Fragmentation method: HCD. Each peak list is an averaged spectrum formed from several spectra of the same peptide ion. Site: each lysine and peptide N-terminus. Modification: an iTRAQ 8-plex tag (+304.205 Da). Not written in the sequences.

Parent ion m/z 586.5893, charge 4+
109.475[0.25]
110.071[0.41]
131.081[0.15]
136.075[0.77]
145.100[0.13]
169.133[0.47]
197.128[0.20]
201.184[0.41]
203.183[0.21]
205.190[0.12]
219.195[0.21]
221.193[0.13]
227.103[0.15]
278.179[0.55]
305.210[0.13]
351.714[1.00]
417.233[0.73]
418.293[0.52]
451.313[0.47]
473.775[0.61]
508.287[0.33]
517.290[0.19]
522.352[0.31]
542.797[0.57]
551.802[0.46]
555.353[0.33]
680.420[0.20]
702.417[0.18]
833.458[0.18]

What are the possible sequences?
  IHFMLSSYAPVISAAK (prob. 99%)

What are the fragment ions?
110.07 -> imm H; 136.08 -> imm Y; 169.13 -> int. PV-CO; 197.13 -> int. PV; 278.18 -> b(2)++; 305.21 -> whole tag; 351.71 -> b(3)++; 417.23 -> b(4)++; 418.29 -> b(1); 451.31 -> y(1); 473.78 -> b(5)++; 508.29 -> b(6)-H2O++; 517.29 -> b(6)++; 522.35 -> y(2); 551.80 -> b(7)-H2O++; 555.35 -> b(2); 680.42 -> y(4); 702.42 -> b(3); 833.46 -> b(4)

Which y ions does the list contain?
y1, y2 and y4.

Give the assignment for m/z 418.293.
The peak at m/z 418.293 is assigned to b(1), which represents the first residue (I), charge 1+.

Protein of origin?
Tubulin alpha-5 chain (TUBA5, B9DHQ0), residues 265 to 280; the same sequence is also encoded elsewhere (other genes: 1).